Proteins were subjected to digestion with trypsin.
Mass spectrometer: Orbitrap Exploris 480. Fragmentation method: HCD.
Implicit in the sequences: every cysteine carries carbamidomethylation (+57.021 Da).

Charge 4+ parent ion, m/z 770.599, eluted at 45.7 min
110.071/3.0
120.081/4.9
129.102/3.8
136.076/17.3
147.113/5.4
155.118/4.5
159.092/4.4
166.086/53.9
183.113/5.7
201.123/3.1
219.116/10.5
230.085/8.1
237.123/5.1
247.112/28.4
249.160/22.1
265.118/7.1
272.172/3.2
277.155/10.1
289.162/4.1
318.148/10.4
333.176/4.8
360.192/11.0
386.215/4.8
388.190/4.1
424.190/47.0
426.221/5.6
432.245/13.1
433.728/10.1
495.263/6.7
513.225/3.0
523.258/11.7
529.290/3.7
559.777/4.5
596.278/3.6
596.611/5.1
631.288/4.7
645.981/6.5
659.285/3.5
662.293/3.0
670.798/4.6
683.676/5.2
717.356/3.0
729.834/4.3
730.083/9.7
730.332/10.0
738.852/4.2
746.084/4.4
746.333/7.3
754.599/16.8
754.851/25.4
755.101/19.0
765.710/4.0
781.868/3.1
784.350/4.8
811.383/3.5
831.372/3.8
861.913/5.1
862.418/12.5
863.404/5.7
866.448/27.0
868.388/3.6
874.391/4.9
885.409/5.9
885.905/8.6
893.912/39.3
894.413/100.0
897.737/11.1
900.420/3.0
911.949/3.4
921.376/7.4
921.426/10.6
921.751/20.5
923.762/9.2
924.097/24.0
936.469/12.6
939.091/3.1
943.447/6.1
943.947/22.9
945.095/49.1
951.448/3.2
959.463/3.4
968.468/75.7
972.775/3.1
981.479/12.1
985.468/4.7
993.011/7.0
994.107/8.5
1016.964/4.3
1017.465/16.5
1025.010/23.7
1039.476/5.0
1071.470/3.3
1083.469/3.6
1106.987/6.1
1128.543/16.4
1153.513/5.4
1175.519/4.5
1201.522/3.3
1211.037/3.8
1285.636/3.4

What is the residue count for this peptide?
28 residues long.

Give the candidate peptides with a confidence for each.
VM(+15.99)AAAQAAHADDFIQEM(+15.99)EHGIYTDVGEK (secure, 99%)

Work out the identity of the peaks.
m/z 110.071: imm. H
m/z 120.081: imm. F
m/z 129.102: y1-H2O
m/z 136.076: imm. Y
m/z 147.113: y1
m/z 183.113: b2-CH4SO
m/z 219.116: a2
m/z 247.112: b2
m/z 318.148: b3
m/z 333.176: y3
m/z 432.245: y4
m/z 559.777: y10++
m/z 631.288: y6-NH3
m/z 754.599: parent-CH4SO++++
m/z 754.851: parent-CH4SO++++ iso1
m/z 755.101: parent-CH4SO++++ iso2
m/z 811.383: y7
m/z 831.372: y22+++
m/z 874.391: y15-NH3++
m/z 897.737: y24+++
m/z 945.095: y26+++
m/z 981.479: y9
m/z 994.107: y27+++
m/z 1039.476: y18-CH4SO++
m/z 1071.470: y18++
m/z 1106.987: y19++
m/z 1175.519: y20++
m/z 1211.037: y21++
Probable second peptide in the scan: YIM(+15.99)VPSGNM(+15.99)GVFDPTEIHNR (3+), giving b2 277.155, y2 289.162, b3 424.190, y3 426.221, b4 523.258, y7 866.448, y9 1128.543